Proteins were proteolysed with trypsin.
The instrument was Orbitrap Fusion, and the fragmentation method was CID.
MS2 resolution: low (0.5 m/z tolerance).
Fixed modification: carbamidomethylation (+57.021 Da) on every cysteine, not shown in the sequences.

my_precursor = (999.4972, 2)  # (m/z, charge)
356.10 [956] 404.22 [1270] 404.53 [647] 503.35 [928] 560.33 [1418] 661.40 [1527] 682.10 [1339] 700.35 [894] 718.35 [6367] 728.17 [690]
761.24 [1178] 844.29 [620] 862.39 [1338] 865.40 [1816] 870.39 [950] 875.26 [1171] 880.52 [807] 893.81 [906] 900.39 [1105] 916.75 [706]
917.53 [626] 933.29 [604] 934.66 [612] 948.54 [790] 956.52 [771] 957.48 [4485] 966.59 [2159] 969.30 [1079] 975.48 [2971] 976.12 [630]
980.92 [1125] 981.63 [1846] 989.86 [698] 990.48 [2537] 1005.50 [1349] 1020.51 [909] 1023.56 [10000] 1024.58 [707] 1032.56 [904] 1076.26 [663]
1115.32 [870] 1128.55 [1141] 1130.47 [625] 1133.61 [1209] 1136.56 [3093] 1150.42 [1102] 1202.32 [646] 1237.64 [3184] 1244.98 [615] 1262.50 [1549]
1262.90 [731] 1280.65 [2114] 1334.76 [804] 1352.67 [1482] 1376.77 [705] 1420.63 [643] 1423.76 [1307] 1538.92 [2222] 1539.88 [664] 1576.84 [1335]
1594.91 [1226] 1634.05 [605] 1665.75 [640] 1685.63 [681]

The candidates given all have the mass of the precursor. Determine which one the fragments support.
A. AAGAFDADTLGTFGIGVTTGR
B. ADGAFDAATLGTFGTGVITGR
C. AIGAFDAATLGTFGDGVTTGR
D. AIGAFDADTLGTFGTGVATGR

D (AIGAFDADTLGTFGTGVATGR). Matched b and y ions stand at 4 for A, 3 for B, 5 for C and 22 for D.

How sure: high, 99%
Peak labels: y4 (404.22); y5 (503.35); y6 (560.33); y7 (661.40); y8 (718.35); y9 (865.40); y10 (966.59); y11 (1023.56); y12 (1136.56); y13 (1237.64); y14 (1352.67); y15 (1423.76); y16 (1538.92); b8 (761.24); b9 (862.39); b10 (975.48); b11 (1032.56); b12 (1133.61); b13 (1280.65); b17 (1594.91); b18 (1665.75); y8-H2O (700.35); y10-H2O (948.54); y11-H2O (1005.50); y14-H2O (1334.76); b9-H2O (844.29); b10-H2O (957.48); b15-H2O (1420.63); b17-H2O (1576.84); precursor-H2O^2 (990.48); y11 M+1 (1024.58); y16 M+1 (1539.88)